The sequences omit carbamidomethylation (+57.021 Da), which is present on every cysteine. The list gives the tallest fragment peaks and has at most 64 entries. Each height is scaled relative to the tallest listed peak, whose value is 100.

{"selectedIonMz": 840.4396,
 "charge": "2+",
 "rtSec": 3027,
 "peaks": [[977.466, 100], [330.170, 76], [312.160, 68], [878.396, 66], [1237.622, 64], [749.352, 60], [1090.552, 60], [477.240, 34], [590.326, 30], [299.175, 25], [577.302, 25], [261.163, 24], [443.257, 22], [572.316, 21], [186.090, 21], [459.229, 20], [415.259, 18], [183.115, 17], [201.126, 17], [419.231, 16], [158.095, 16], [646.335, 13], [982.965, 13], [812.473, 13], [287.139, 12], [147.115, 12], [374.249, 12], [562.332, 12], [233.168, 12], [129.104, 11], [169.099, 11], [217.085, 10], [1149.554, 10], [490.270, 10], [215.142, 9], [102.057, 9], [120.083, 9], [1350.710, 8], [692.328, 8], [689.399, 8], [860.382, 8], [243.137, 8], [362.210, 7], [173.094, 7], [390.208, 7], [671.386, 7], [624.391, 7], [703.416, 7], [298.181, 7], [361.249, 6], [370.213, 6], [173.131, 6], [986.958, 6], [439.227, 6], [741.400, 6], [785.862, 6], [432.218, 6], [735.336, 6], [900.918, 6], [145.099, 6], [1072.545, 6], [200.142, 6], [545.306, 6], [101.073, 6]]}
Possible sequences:
* ISEIFIVEGDSAGGSAK (confidence 50%)
* LSELFIVEGDSAGGSAK (confidence 25%)
* ISELFIVEGDSAGGSAK (confidence 25%)
I/L variants: identical fragment masses.
Explained peaks (top candidate):
ion	m/z
E immonium	102.057
F immonium	120.083
y1-H2O	129.104
y1	147.115
a2	173.131
b2-H2O	183.115
internal AGG	186.090
y2-H2O	200.142
b2	201.126
internal EI-CO	215.142
internal SE	217.085
internal IF-CO	233.168
internal EI	243.137
internal IF	261.163
b3-H2O	312.160
b3	330.170
y4	362.210
internal IFI	374.249
internal EIF	390.208
a4	415.259
y5	419.231
b4	443.257
internal SEIF	477.240
y6	490.270
a5	562.332
b5-H2O	572.316
y7	577.302
b5	590.326
y8	692.328
b6	703.416
y9	749.352
y10-H2O	860.382
y10	878.396
y11	977.466
y12-H2O	1072.545
y12	1090.552
y13	1237.622
y14	1350.710

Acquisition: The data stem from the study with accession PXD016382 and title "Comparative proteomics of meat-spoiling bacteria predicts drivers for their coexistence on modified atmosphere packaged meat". Sample details: material: bacterial cells; medium: meat simulation medium; time: exponential growth phase. Protease for the digest: trypsin. Acquisition details: instrument Q Exactive HF-X, fragmentation HCD.